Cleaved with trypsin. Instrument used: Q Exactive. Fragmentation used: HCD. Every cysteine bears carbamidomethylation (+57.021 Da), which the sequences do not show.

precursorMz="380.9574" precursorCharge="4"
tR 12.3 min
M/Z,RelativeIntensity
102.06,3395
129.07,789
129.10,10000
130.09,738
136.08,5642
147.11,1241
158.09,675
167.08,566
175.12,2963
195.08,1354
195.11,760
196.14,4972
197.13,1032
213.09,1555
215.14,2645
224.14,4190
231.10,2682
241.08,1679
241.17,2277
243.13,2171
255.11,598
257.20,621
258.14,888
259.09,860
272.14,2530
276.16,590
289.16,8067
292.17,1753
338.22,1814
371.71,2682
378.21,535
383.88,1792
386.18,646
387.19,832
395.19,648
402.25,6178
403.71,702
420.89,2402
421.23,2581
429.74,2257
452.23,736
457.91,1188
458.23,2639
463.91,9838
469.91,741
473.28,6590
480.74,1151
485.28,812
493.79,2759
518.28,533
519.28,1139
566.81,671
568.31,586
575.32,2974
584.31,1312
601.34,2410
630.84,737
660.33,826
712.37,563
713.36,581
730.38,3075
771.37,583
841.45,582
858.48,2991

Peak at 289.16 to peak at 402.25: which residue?
Gap of 113.09 observed, consistent with residue mass 113.08 for leucine or isoleucine (L/I).

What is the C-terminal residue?
Arginine (R).

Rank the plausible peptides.
LEEYKKEQAINR
Match confidence: confident, 99%
Other candidates: none

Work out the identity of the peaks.
immonium E 102.06; immonium Y 136.08; y1-NH3 158.09; y1 175.12; a2 215.14; internal EE-CO 231.10; internal EE-H2O 241.08; b2 243.13; internal KK 257.20; internal KE 258.14; internal EE 259.09; y2-NH3 272.14; y2 289.16; internal YK 292.17; y9+++ 383.88; y3 402.25; y7-NH3++ 421.23; y7++ 429.74; b7-NH3++ 452.23; y11+++ 469.91; y4 473.28; y8-NH3++ 485.28; y8++ 493.79; y9-NH3++ 566.81; y9++ 575.32; y5-NH3 584.31; y5 601.34; y10-H2O++ 630.84; y6-H2O 712.37; y6-NH3 713.36; y6 730.38; y7-NH3 841.45; y7 858.48

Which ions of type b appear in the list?
b2.